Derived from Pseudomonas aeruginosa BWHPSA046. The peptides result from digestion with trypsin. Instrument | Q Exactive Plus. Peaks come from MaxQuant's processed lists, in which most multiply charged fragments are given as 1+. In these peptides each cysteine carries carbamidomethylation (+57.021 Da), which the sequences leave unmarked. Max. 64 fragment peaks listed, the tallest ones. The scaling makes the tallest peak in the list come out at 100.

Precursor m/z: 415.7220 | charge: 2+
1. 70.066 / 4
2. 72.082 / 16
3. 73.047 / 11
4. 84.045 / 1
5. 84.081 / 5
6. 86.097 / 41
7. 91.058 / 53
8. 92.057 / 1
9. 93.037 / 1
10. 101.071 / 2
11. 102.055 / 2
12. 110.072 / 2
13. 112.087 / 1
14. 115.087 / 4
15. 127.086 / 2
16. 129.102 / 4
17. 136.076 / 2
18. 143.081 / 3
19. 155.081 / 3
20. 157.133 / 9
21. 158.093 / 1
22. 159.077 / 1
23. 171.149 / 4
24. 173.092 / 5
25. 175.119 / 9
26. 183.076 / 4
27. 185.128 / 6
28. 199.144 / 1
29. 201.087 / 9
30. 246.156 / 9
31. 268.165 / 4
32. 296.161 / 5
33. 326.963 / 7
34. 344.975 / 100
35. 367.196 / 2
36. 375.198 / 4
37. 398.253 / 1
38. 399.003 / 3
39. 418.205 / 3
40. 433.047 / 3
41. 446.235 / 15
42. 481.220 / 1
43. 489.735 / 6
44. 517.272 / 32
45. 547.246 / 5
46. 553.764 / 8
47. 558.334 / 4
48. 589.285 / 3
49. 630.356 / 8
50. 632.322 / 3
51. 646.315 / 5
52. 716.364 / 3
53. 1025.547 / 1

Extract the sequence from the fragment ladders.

Precursor at m/z 415.7220 and 2+, hence neutral mass 829.429 Da.

y ions read from the C-terminal end; the starting point is water plus a proton (19.018):
y1 175.119: +156.101 = R
y2 246.156: +71.037 = A
y3 375.198: +129.042 = E
y4 446.235: +71.037 = A
y5 517.272: +71.037 = A
y6 630.356: +113.084 = L/I
Subtract the last y ion from the whole peptide (MH+): 200.08 = a gap (could be A + E, in either order)

That gives {200.08}LAAEAR; these steps do not settle the rest. Any L could be I.

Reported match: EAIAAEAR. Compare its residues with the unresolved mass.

200.08: EA, 200.080 by calculation
Calculated mass 829.429 Da; observed 829.429 Da.

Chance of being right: 99%
Assigned peaks: 84.045 -> E-18 immonium, 86.097 -> L/I immonium, 102.055 -> a1, 112.087 -> R-17 immonium, 158.093 -> y1-17, 173.092 -> a2, 175.119 -> y1, 183.076 -> b2-18, 201.087 -> b2, 246.156 -> y2, 296.161 -> b3-18, 367.196 -> b4-18, 375.198 -> y3, 446.235 -> y4, 517.272 -> y5, 630.356 -> y6